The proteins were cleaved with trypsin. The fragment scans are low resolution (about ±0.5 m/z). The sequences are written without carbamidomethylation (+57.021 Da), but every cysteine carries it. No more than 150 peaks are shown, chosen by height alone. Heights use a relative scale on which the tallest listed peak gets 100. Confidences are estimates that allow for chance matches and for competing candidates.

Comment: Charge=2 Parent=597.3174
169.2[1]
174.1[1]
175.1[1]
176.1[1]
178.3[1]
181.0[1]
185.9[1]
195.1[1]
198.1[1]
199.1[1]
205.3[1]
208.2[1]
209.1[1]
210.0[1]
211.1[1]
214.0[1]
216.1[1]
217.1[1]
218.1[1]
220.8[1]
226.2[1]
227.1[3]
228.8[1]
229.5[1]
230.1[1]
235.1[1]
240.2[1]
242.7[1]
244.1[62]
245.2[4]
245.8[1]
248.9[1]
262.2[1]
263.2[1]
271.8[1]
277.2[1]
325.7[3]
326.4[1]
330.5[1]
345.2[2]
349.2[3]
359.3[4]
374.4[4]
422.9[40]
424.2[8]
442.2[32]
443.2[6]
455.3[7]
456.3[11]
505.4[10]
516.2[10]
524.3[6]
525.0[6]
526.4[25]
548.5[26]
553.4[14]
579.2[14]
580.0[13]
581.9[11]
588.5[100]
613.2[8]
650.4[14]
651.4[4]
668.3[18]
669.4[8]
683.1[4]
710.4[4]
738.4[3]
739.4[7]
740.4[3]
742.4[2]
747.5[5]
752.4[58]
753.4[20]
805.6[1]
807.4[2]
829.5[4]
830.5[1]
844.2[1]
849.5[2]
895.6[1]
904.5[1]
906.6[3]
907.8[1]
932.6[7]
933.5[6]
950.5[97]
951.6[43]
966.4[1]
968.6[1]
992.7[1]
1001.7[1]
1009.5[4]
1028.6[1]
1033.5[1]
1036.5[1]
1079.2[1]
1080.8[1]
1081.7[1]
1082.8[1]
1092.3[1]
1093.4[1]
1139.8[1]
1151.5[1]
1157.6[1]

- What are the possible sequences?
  {"LANRAPEPTPQ": "99%"}

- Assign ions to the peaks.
  244.1 [y2], 442.2 [y4], 668.3 [y6], 739.4 [y7], 1009.5 [y9], 505.4 [y9 2+], 455.3 [b4], 526.4 [b5], 752.4 [b7], 849.5 [b8], 950.5 [b9], 524.3 [b10 2+], 227.1 [y2-NH3], 424.2 [y4-H2O], 553.4 [y5-H2O], 650.4 [y6-H2O], 932.6 [b9-H2O], 588.5 [prec-H2O 2+], 443.2 [y4 13C], 669.4 [y6 13C], 740.4 [y7 13C], 753.4 [b7 13C], 951.6 [b9 13C]

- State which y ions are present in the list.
  y2, y4, y6, y7 and y9.